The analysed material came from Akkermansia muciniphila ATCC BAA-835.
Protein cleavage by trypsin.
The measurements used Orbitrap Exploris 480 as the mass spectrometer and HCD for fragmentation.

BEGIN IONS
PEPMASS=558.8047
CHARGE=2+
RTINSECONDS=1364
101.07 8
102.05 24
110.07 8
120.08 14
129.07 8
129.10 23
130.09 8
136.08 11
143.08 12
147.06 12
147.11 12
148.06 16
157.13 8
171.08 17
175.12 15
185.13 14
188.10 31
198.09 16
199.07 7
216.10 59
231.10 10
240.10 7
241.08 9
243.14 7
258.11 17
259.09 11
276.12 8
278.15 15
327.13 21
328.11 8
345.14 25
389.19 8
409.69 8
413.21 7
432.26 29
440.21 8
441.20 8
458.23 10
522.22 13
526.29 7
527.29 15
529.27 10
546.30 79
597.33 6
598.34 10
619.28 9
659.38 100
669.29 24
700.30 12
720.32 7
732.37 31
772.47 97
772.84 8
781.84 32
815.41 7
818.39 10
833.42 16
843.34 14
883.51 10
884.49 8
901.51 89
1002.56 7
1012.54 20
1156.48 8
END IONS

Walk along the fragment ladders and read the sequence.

The 2+ precursor ion, m/z 558.8047, has neutral mass 1115.595 Da.

The y-ion series, read from the C-terminus, with a start of 19.018 (water plus a proton):
y1 175.12: +156.10 = R
y? 432.26: +257.14 = a gap, perhaps E + K, or R + T
y? 546.30: +114.04 = N
y? 659.38: +113.08 = L/I
y? 772.47: +113.09 = L/I
y? 901.51: +129.04 = E
y? 1002.56: +101.05 = T
Between the last y ion and the whole peptide (MH+): 114.04 = N

b-ion series, N-terminus onward, starting at 1.007 (a proton):
b2 216.10: +215.09 = a gap, perhaps N + T, or Q + S
b3 345.14: +129.04 = E
b4 458.23: +113.09 = L/I

These singly charged ions give only part of the sequence: NTELLN[gap 257.14]R. L is written for L/I.

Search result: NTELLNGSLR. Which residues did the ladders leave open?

257.14: GSL, 257.138 by calculation
Peptide mass: 1115.593 Da (calculated).

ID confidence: 99%
Fragment ions: {"immonium E": 102.05, "y1": 175.12, "a2": 188.10, "b2-18": 198.09, "b2-17": 199.07, "b2": 216.10, "TE internal": 231.10, "EL internal": 243.14, "b3-18": 327.13, "b3-17": 328.11, "b3": 345.14, "y4": 432.26, "b4-18": 440.21, "b4-17": 441.20, "b4": 458.23, "y5-17": 529.27, "y5": 546.30, "y6": 659.38, "y7": 772.47, "y8-18": 883.51, "y8-17": 884.49, "y8": 901.51, "y9": 1002.56}